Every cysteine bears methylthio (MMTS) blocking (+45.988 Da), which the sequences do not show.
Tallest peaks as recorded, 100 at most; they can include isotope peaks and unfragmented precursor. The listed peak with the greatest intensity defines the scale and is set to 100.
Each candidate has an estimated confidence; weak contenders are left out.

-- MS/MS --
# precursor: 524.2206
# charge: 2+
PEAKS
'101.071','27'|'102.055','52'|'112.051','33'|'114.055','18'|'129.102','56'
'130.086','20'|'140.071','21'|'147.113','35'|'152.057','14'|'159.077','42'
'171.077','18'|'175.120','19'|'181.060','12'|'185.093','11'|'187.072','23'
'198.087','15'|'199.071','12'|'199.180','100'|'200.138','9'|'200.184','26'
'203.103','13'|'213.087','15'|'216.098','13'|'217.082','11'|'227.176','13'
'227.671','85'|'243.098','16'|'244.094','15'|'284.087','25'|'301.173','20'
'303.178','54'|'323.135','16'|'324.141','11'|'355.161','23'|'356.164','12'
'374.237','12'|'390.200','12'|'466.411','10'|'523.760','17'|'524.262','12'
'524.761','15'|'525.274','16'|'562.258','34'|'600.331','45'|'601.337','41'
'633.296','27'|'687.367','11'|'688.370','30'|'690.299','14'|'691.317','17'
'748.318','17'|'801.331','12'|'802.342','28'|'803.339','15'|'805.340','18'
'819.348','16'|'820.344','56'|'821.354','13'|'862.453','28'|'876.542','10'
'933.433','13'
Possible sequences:
1. [Acetyl]-AEGDAGSDQR [99%]
PTMs: acetylation on the N-terminus; Calculated monoisotopic mass: 1046.4265 Da; Mass error: +0.2 ppm; Share of listed intensity explained: 19%; Cleavages seen: 7 of 9; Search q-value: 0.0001; From protein: Protein IMPACT (IMPACT, Q9P2X3)
Labelled peaks: Q immonium at 101.071, E immonium at 102.055, b1 at 114.055, y1 at 175.120, b2 at 243.098, y2 at 303.178, y5 at 562.258, y6 at 633.296, y7 at 748.318, y8 at 805.340

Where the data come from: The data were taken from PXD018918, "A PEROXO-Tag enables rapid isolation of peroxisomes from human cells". The analysed material came from Homo sapiens. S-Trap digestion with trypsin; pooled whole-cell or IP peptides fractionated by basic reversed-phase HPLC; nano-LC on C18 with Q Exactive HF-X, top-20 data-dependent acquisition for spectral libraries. Recorded for this sample: strain: HEK293T; material: whole-cell lysate; extract: none (whole-cell digest); pool: Control-PEROXO and HA-PEROXO cells combined, high pH fractionated. Proteolytic enzyme: trypsin. Acquisition was done on Q Exactive HF-X.